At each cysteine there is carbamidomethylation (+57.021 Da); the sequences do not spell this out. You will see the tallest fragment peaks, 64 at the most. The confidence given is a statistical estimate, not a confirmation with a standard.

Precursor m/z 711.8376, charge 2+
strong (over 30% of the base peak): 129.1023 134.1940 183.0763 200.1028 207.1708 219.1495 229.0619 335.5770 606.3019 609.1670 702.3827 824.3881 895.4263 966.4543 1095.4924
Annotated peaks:
- y5, 606.30
- y7, 824.39
- y8, 895.43
- y9, 966.45
- y10, 1095.49
- b2, 200.10
- y1-H2O, 129.10
- b2-NH3, 183.08
Candidate sequences:
#1 AQQEAAAFLEGCK | firm, 99%
Elemental formula: C60H95N17O21S | Calculated monoisotopic mass: 1421.6609 Da | Precursor mass error: -0.2 ppm | Protein's organism: Bacillus subtilis

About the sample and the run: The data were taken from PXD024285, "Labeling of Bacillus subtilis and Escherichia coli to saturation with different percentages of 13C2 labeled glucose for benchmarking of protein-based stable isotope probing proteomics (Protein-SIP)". Species in the dataset: Escherichia coli and Bacillus subtilis subsp. subtilis 6051-HGW. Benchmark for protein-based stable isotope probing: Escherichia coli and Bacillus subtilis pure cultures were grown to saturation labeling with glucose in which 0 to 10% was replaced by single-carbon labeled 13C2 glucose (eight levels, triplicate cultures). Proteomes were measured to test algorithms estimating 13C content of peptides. Conditions of this sample: strain: ATCC 6051; material: cells; medium: Bacillus minimal medium with glucose; treatment: glucose-2-13C labeling; dose: 0% 13C2 glucose (natural abundance). For digestion, trypsin was used. Measured on Q Exactive Plus (HCD).